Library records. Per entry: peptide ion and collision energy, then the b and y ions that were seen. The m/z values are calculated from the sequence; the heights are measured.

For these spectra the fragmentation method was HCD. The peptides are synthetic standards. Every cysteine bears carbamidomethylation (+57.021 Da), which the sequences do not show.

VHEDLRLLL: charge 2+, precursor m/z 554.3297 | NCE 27
-----
132.102,"5" "y1+"
237.135,"44" "b2+"
245.186,"2" "y2+"
366.177,"8" "b3+"
375.698,"3" "b6++"
432.240,"7" "b7++"
481.204,"5" "b4+"
488.782,"17" "b8++"
504.795,"100" "y8++"
514.371,"3" "y4+"
627.455,"20" "y5+"
742.482,"16" "y6+"
863.473,"2" "b7+"
871.525,"76" "y7+"
976.557,"2" "b8+"
1008.584,"3" "y8+"
-----

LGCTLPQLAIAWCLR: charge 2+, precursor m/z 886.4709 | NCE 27
-----
175.119,"2" "y1+"
288.203,"1" "y2+"
331.143,"6" "b3+"
432.191,"11" "b4+"
448.234,"6" "y3+"
545.275,"13" "b5+"
614.337,"10" "y10++"
634.313,"8" "y4+"
670.879,"3" "y11++"
705.350,"13" "y5+"
770.387,"1" "b7+"
818.434,"7" "y6+"
883.471,"2" "b8+"
889.471,"12" "y7+"
954.508,"3" "b9+"
1002.555,"5" "y8+"
1067.592,"2" "b10+"
1130.614,"3" "y9+"
1227.667,"100" "y10+"
1340.751,"5" "y11+"
1441.798,"3" "y12+"
-----

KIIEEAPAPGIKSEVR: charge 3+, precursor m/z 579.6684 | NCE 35
-----
175.119,"12" "y1+"
242.186,"12" "b2+"
274.187,"33" "y2+"
309.682,"4" "y5++"
355.270,"6" "b3+"
366.224,"2" "y6++"
394.735,"5" "y7++"
403.230,"3" "y3+"
443.261,"100" "y8++"
478.780,"7" "y9++"
484.313,"3" "b4+"
490.262,"26" "y4+"
527.306,"47" "y10++"
562.825,"22" "y11++"
613.356,"8" "b5+"
618.357,"35" "y5+"
627.346,"9" "y12++"
684.393,"26" "b6+"
691.867,"17" "y13++"
731.441,"7" "y6+"
748.409,"24" "y14++"
781.445,"1" "b7+"
788.462,"24" "y7+"
804.951,"3" "y15++"
852.483,"13" "b8+"
885.515,"68" "y8+"
956.552,"14" "y9+"
1006.557,"5" "b10+"
1053.605,"55" "y10+"
1119.641,"2" "b11+"
1124.642,"7" "y11+"
1253.685,"5" "y12+"
1382.727,"2" "y13+"
-----

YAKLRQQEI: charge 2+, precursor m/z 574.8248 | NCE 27
-----
132.102,"7" "y1+"
235.108,"22" "b2+"
444.756,"12" "b7++"
457.775,"76" "y7++"
476.287,"12" "b4+"
493.293,"44" "y8++"
509.277,"100" "b8++"
632.388,"5" "b5+"
673.363,"28" "y5+"
760.446,"11" "b6+"
786.447,"51" "y6+"
888.505,"19" "b7+"
914.542,"45" "y7+"
985.579,"10" "y8+"
-----